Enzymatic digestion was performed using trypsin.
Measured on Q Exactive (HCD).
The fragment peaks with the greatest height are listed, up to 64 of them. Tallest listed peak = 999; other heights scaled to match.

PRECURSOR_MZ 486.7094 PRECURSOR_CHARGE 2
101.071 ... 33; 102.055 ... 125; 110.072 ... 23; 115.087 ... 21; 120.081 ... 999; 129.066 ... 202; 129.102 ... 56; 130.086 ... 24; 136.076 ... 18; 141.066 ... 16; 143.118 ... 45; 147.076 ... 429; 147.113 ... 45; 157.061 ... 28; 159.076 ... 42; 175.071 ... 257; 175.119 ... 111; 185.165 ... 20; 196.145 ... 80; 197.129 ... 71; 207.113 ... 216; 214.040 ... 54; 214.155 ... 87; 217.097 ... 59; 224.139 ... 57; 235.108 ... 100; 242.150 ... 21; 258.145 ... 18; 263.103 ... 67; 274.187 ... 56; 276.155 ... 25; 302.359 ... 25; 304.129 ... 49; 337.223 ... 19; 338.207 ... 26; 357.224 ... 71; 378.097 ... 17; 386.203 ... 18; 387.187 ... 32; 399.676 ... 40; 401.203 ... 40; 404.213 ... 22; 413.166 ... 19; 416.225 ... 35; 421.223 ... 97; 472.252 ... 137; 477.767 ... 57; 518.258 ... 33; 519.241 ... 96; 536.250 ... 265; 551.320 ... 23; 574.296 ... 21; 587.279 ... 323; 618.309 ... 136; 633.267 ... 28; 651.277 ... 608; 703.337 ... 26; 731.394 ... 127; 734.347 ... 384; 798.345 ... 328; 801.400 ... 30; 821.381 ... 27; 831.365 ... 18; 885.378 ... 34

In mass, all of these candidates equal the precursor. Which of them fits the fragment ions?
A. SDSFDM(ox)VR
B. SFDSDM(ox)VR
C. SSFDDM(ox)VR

The answer is C, SSFDDM(ox)VR.

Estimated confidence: 99%
Labelled peaks: {"120.081": "imm F", "147.076": "a(2)", "157.061": "b(2)-H2O", "175.071": "b(2)", "175.119": "y(1)", "207.113": "int. SF-CO", "217.097": "int. SF-H2O", "235.108": "int. SF", "263.103": "int. FD", "274.187": "y(2)", "304.129": "b(3)-H2O", "357.224": "y(3)-CH4SO", "378.097": "int. DDM(ox)", "399.676": "y(6)²⁺", "421.223": "y(3)", "472.252": "y(4)-CH4SO", "536.250": "y(4)", "587.279": "y(5)-CH4SO", "633.267": "y(5)-H2O", "651.277": "y(5)", "734.347": "y(6)-CH4SO", "798.345": "y(6)", "821.381": "y(7)-CH4SO", "885.378": "y(7)"}